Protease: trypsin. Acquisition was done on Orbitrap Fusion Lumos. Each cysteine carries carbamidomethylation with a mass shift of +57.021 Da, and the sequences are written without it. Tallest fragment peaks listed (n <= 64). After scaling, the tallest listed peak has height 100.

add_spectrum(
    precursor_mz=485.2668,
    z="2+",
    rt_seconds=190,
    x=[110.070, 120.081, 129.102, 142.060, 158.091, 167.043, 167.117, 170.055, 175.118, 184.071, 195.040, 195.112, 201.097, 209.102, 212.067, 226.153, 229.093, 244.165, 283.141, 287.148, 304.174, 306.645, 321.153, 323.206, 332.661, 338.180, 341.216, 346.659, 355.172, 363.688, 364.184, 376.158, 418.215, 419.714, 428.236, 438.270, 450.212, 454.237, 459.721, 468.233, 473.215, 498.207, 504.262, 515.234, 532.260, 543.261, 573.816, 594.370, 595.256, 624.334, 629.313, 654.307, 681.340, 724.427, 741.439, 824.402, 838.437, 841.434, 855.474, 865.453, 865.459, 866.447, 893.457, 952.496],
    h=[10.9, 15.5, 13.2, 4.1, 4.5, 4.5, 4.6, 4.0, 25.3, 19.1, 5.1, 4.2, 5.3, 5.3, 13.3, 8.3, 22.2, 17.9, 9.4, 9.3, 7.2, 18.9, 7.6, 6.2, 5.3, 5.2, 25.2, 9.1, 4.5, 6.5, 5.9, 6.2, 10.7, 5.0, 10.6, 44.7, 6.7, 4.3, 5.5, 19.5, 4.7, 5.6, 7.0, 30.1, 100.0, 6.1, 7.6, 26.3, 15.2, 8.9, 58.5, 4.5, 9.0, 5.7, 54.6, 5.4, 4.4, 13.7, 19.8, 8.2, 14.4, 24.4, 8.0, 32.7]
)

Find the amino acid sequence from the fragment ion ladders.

Precursor m/z = 485.2668, charge = 2+, neutral mass = 968.519 Da.

y ladder, read from the C-terminal end, beginning with water plus a proton (19.018):
y2 244.165: +225.147 = a gap that fits K + P (order open)
y3 341.216: +97.051 = P
y4 438.270: +97.054 = P
y5 594.370: +156.100 = R
y6 741.439: +147.069 = F
y7 855.474: +114.035 = N
From the final y ion to the whole peptide (MH+): 114.05 = N

b series from the N-terminal end, starting value H+ (1.007):
b2 229.093: +228.086 = a gap that fits M + P, or N + N (order open)
b3 376.158: +147.065 = F
b4 532.260: +156.102 = R
b5 629.313: +97.053 = P
Step from the final b ion to the whole peptide (MH+ - H2O): 322.20 = a gap, left open

These singly charged ions give only part of the sequence: NNFRPP(225.147 Da).

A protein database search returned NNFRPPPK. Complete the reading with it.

Gap 225.147 -> PK (225.148)
Total: 968.519 Da calculated, 968.519 Da from the precursor.

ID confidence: 99%
Fragment matches:
ion	m/z
y_2	244.17
y_3	341.22
y_4	438.27
y_5	594.37
y_6	741.44
y_7	855.47
b_2	229.09
b_3	376.16
b_4	532.26
b_5	629.31
b_6²⁺	363.69
y_1-H2O	129.10
y_2-H2O	226.15
y_3-H2O	323.21
b_2-NH3	212.07
b_4-NH3	515.23
b_5-NH3²⁺	306.65
b_6-NH3²⁺	355.17
a_2	201.10
internal-PP-CO	167.12
internal-PP	195.11
internal-FR	304.17
internal-NFR	418.22
imm. F	120.08